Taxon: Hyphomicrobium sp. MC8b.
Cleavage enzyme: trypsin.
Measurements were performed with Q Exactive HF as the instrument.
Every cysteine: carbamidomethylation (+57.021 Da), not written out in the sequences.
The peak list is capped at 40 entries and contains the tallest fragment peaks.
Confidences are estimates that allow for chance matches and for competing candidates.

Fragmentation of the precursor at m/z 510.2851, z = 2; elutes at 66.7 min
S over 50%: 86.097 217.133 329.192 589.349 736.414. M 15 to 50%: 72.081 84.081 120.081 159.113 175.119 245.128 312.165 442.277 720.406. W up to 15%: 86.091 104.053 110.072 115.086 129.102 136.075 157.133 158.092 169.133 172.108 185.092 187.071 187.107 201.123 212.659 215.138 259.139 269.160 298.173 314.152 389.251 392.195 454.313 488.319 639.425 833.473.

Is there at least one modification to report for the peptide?
No modification to report.

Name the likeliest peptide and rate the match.
* VSPFFIPGR - 0.98

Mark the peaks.
immonium V (72.081), immonium L/I (86.097), immonium F (120.081), y1-NH3 (158.092), a2 (159.113), y1 (175.119), int(SP) (185.092), b2 (187.107), int(PF-CO) (217.133), int(PF) (245.128), y3-NH3 (312.165), y3 (329.192), int(PFF) (392.195), y4 (442.277), y5 (589.349), y6 (736.414), y7 (833.473)